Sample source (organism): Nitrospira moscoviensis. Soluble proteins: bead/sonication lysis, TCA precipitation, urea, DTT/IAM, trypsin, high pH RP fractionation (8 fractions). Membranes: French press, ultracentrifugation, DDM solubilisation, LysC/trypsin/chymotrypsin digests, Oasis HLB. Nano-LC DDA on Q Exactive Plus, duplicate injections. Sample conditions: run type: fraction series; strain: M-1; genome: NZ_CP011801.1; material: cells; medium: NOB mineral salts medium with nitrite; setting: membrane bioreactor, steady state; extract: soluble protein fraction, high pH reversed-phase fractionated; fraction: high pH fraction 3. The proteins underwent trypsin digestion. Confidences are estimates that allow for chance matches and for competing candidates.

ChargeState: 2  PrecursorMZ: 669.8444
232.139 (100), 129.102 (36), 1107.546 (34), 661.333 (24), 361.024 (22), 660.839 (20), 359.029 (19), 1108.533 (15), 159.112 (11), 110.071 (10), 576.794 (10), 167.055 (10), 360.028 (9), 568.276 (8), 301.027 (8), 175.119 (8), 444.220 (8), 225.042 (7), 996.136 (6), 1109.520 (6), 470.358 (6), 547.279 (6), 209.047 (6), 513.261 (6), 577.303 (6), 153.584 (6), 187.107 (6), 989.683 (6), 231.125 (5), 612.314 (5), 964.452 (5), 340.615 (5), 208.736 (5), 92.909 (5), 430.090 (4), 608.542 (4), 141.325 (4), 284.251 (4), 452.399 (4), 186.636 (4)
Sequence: SVKGHETRPDGR (very likely, 90%)
Modified residues: none; Intensity explained: 50%; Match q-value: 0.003; Neutral mass: 1337.674 Da
Fragment matches: 232.139 y2; 1107.546 b10; 661.333 precursor-NH3++; 660.839 precursor-H2O++; 159.112 a2; 110.071 immonium H; 576.794 y10++; 568.276 y10-NH3++; 175.119 y1; 444.220 y4; 187.107 b2